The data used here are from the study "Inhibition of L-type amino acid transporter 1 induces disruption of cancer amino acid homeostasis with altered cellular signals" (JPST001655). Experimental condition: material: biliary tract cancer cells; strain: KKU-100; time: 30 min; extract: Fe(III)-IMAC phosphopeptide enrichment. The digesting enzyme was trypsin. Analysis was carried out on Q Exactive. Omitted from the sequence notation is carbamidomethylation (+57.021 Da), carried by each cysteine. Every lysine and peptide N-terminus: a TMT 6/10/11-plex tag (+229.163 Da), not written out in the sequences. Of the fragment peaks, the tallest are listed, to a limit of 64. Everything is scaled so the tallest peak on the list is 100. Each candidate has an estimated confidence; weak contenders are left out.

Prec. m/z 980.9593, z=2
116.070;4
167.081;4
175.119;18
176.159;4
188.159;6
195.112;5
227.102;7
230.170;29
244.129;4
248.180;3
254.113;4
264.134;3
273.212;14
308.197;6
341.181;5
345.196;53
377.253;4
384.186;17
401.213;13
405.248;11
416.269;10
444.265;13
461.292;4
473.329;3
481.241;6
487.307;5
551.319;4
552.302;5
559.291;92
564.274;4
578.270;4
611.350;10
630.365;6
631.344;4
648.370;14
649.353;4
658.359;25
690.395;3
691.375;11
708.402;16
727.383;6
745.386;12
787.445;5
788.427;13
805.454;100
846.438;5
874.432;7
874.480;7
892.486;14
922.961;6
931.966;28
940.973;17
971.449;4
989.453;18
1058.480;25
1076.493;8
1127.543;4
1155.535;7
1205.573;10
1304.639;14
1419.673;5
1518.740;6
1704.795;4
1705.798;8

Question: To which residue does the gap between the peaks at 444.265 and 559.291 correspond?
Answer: Observed 115.026, residue mass 115.027, matched to aspartate (D).

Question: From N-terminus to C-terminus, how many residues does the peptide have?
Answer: Residue count: 15.

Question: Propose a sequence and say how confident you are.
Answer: DVDVSEDS[+79.9663]PPPLPER, 99%

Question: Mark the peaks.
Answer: 175.119 y(1), 195.112 PP internal, 227.102 PE internal, 230.170 cleaved tag, 308.197 PPL internal, 345.196 b(1), 384.186 y(3)-NH3, 401.213 y(3), 405.248 PPPL internal, 416.269 a(2), 444.265 b(2), 559.291 b(3), 611.350 y(5), 630.365 a(4), 631.344 PPPLPE internal, 658.359 b(4), 690.395 y(6)-H2O, 691.375 y(6)-NH3, 708.402 y(6), 727.383 b(5)-H2O, 745.386 b(5), 787.445 y(7)-H2O, 788.427 y(7)-NH3, 805.454 y(7), 846.438 a(6), 874.432 b(6), 874.480 y(8)-H3PO4, 931.966 precursor-H3PO4++, 971.449 b(7)-H2O, 989.453 b(7), 1058.480 b(8)-H3PO4, 1155.535 b(9)-H3PO4, 1205.573 y(11)-H3PO4, 1304.639 y(12)-H3PO4, 1419.673 y(13)-H3PO4, 1518.740 y(14)-H3PO4

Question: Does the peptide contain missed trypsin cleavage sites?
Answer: It has none.